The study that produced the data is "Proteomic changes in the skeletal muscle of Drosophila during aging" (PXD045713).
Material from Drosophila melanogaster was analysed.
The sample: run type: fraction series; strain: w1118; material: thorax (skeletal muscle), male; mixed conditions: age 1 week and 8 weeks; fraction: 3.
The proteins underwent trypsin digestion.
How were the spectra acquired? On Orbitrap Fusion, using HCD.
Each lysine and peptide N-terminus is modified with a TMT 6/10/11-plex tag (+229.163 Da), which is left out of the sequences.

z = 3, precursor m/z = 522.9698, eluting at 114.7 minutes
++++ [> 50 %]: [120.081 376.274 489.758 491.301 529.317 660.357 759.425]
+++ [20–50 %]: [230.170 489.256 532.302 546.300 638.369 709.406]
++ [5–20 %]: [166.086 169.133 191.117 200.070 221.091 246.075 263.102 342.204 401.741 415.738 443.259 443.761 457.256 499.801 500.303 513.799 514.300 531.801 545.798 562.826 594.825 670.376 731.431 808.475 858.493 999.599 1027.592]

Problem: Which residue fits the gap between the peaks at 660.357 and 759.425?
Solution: The distance between the peaks is 99.068, which fits the residue mass of valine (V), 99.068.

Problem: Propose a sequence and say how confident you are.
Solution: LADMVVAFDK (very high, 99%)

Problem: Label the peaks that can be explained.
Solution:
* 120.081 = imm(F)
* 230.170 = tag ion
* 263.102 = FD internal
* 376.274 = y1
* 491.301 = y2
* 529.317 = b3
* 638.369 = y3
* 660.357 = b4
* 709.406 = y4
* 731.431 = a5
* 759.425 = b5
* 808.475 = y5
* 858.493 = b6

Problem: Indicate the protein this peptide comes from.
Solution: C-1-tetrahydrofolate synthase, cytoplasmic (pug, O96553), residues 619 to 628; number of other genes with the same peptide: 1.

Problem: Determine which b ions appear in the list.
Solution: b3, b4, b5 and b6.

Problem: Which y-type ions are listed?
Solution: y1, y2, y3, y4 and y5.